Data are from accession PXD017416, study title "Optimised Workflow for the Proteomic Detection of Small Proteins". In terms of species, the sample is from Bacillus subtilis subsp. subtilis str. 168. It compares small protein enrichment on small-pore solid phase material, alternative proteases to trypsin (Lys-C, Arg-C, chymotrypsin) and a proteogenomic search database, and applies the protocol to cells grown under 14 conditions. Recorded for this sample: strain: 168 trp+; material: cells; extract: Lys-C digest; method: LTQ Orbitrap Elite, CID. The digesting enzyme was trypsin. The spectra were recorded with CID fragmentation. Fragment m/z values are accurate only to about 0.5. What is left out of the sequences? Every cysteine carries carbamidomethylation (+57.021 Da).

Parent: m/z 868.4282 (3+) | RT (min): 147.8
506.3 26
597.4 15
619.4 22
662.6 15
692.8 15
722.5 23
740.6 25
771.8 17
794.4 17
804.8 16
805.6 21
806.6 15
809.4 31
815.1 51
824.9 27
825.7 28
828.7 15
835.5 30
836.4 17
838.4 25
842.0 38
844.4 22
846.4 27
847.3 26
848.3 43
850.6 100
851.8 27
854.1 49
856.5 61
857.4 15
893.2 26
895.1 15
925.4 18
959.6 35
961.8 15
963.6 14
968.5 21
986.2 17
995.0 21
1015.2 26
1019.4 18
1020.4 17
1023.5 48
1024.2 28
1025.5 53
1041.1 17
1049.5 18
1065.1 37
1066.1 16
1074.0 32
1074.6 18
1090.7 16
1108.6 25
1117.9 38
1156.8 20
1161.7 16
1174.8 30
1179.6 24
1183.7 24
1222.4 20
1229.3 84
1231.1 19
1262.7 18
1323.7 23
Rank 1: [Carbamyl]-VLNSTGADAYNLGTGTGYSVLEMVK (moderate)
Assignments:
506.3 26 y4
597.4 15 b6-H2O
619.4 22 y5
662.6 15 ?
692.8 15 ?
722.5 23 ?
740.6 25 ?
771.8 17 ?
794.4 17 ?
804.8 16 ?
805.6 21 y7
806.6 15 ?
809.4 31 b17-H2O++
815.1 51 ?
824.9 27 ?
825.7 28 ?
828.7 15 ?
835.5 30 ?
836.4 17 ?
838.4 25 ?
842.0 38 ?
844.4 22 ?
846.4 27 ?
847.3 26 ?
848.3 43 ?
850.6 100 ?
851.8 27 ?
854.1 49 ?
856.5 61 ?
857.4 15 ?
893.2 26 ?
895.1 15 ?
925.4 18 ?
959.6 35 y18++
961.8 15 ?
963.6 14 ?
968.5 21 y8
986.2 17 ?
995.0 21 y19++
1015.2 26 ?
1019.4 18 ?
1020.4 17 ?
1023.5 48 y20++
1024.2 28 ?
1025.5 53 y9
1041.1 17 ?
1049.5 18 b21++
1065.1 37 ?
1066.1 16 ?
1074.0 32 y21++
1074.6 18 ?
1090.7 16 ?
1108.6 25 y10-H2O or y22-H2O++
1117.9 38 y22++
1156.8 20 ?
1161.7 16 ?
1174.8 30 y23++
1179.6 24 b23++
1183.7 24 y11
1222.4 20 ?
1229.3 84 b24++
1231.1 19 y24++
1262.7 18 b12
1323.7 23 ?